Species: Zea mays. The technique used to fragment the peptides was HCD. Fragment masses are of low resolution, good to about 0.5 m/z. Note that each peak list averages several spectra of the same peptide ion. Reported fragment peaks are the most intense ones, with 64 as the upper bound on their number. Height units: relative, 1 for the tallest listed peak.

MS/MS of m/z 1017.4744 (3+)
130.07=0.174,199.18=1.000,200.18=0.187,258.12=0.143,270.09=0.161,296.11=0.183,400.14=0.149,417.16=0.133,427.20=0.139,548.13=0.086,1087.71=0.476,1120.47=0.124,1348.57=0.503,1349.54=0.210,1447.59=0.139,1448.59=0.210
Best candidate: LIESSLM[Oxidation]SPSEINWVNDYHEEVWEK
Match confidence: tentative
Fragment assignments:
m/z 130.07: y1-NH3
m/z 199.18: a2
m/z 258.12: y2-H2O
m/z 1087.71: y17++
m/z 1348.57: y10
m/z 1349.54: y10 isotope
m/z 1447.59: y11